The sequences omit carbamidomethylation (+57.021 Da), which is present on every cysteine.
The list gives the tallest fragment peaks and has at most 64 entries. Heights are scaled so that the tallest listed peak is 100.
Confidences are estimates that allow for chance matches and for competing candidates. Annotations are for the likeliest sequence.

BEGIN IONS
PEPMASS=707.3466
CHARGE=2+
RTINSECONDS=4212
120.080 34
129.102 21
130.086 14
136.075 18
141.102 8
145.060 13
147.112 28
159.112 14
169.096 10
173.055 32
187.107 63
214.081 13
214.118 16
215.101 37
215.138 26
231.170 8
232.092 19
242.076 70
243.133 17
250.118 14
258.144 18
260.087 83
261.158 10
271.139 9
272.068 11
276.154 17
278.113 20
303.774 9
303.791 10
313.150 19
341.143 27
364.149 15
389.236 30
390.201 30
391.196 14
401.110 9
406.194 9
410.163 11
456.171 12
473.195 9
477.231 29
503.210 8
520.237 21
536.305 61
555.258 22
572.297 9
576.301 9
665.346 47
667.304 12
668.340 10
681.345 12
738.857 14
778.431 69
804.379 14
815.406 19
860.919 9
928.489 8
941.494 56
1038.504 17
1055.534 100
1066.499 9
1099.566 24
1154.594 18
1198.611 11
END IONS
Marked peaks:
1055.534,y8
260.087,b3
242.076,b3-H2O
778.431,y6
187.107,int. SV
536.305,y4
941.494,y7
665.346,y5
120.080,imm. F
173.055,b2
389.236,y3
390.201,int. LEF
147.112,y1
341.143,b4-H2O
215.138,int. LE-CO
129.102,y1-H2O
520.237,int. NYLE
278.113,int. NY
232.092,a3
1154.594,y9
136.075,imm. Y
258.144,y2-H2O
276.154,y2
1038.504,y8-NH3
243.133,int. LE
214.118,int. VN
159.112,int. SV-CO
250.118,int. NY-CO
130.086,y1-NH3
391.196,int. NYL
145.060,a2
456.171,b5-NH3
169.096,int. SV-H2O
261.158,int. FL
473.195,b5
406.194,int. YLE
Possible sequences:
1. DGSVNYLEFLEK - secure
Modified residues: none; Intensity explained: 74%; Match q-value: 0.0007; Protein: EF-hand calcium-binding domain-containing protein 6-like (LOC116301030, A0A6P8IGU2); Residues: 159-170; Neutral mass: 1412.679 Da; Order not shown by the fragments: D1-G2

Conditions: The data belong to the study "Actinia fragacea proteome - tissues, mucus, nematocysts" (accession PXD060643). Sample species: Actinia fragacea. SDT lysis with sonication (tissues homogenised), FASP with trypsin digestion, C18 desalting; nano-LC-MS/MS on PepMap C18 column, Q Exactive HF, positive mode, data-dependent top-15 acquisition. Experimental condition: extract: SDT buffer protein extract, trypsin digest. The enzyme used for digestion was trypsin. Mass spectrometer Q Exactive HF, fragmentation HCD.